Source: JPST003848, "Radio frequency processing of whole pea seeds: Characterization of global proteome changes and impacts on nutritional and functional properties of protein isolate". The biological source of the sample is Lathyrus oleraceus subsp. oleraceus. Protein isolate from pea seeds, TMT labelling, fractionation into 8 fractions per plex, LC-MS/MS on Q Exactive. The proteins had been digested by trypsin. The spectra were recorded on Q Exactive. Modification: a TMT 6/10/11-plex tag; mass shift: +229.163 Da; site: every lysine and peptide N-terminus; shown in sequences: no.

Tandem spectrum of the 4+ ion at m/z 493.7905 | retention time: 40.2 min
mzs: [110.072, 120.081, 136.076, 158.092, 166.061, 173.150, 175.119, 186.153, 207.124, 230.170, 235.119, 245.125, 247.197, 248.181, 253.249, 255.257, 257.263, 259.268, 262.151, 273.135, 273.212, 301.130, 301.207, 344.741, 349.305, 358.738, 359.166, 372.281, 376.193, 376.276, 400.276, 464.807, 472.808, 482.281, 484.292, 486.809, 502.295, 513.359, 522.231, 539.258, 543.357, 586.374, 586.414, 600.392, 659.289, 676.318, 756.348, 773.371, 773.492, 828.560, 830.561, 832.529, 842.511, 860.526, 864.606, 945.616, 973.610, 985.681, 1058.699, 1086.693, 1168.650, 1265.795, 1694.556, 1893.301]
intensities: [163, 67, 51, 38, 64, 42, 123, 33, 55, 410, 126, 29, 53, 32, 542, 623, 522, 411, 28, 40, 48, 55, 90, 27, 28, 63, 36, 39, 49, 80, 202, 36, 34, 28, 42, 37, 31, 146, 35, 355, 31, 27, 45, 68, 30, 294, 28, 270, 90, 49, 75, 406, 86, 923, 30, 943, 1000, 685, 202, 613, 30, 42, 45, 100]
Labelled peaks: 175.119 (y1 +R); 262.151 (y2 +S); 376.193 (y3 +N); 539.258 (y4 +Y); 676.318 (y5 +H); 773.371 (y6 +P); 358.738 (b2^2 +KE); 773.492 (b3 +G); 860.526 (b4 +S); 973.610 (b5 +L); 1086.693 (b6 +L); 600.392 (b7^2 +L); 158.092 (y1-NH3); 245.125 (y2-NH3); 359.166 (y3-NH3); 522.231 (y4-NH3); 659.289 (y5-NH3); 756.348 (y6-NH3); 842.511 (b4-H2O); 832.529 (a4); 945.616 (a5); 1058.699 (a6); 110.072 (immonium H); 136.076 (immonium Y); 230.170 (tag ion)
Peptide call: KEGSLLLPHYNSR [50%]; or KEGSILLPHYNSR [50%]
Measured neutral mass: 1971.133 Da